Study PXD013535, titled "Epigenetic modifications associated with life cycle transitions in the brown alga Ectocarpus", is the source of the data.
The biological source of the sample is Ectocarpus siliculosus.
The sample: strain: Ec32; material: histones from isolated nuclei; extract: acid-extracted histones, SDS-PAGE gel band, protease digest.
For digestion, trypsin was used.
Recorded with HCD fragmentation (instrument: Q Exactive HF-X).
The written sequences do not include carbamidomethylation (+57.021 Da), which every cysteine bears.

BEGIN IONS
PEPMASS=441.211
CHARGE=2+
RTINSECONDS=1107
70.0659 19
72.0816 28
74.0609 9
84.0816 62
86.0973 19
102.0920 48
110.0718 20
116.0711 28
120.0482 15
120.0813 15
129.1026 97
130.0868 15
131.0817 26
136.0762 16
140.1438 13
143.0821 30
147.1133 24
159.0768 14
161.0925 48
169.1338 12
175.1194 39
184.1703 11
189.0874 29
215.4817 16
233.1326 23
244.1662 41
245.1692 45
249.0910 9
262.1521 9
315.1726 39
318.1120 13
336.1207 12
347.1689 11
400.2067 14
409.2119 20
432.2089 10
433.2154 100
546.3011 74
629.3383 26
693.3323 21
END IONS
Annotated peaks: 175.12 = y1 +R, 262.15 = y2 +S, 433.22 = y4 +GN, 546.30 = y5 +I, 693.33 = y6 +M[+15.9949], 347.17 = y6^2, 189.09 = b2 +ST, 336.12 = b3 +M[+15.9949], 629.34 = y6-CH4SO, 315.17 = y6-CH4SO^2, 318.11 = b3-H2O, 161.09 = a2, 409.21 = prec-CH4SO^2, 432.21 = prec-H2O^2, 74.06 = immonium T, 86.10 = immonium L/I
Proposed peptides: {"STM[+15.9949]IGNSR": "99%"}
Mods: oxidation on M3; Chemical formula: C33H60N12O14S; Calculated mass: 880.4073 Da; Bond coverage: 5 of 7; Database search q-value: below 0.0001; Species: Ectocarpus siliculosus; Order not fixed by the main ion series: S1-T2, G5-N6